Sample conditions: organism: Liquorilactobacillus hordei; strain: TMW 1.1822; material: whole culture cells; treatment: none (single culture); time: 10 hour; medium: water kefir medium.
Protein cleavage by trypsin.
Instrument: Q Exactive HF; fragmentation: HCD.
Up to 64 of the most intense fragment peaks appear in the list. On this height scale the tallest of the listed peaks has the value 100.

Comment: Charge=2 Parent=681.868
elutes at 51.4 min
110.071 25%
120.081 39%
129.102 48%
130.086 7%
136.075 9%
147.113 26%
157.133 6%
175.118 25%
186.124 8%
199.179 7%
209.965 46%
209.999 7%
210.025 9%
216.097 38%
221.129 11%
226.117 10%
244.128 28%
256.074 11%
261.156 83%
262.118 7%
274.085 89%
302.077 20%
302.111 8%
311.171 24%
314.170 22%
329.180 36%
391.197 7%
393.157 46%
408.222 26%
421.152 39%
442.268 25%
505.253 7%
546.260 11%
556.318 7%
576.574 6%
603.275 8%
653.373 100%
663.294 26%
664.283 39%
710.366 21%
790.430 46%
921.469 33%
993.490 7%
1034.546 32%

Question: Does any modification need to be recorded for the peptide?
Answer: Negative.

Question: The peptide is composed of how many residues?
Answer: Residues: 12.

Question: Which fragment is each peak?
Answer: 175.118 -> y1 +R | 556.318 -> y5 | 653.373 -> y6 +P | 790.430 -> y7 +H | 921.469 -> y8 +M | 1034.546 -> y9 +I | 216.097 -> b2 +NT | 329.180 -> b3 +I | 442.268 -> b4 +I | 710.366 -> b6 +MH | 311.171 -> b3-H2O | 110.071 -> imm. H

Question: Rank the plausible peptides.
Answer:
- NTIIMHPGPINR - 0.99

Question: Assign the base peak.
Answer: Assignment for m/z 653.373: y6, i.e. the last 6 residues (PGPINR), charge 1+.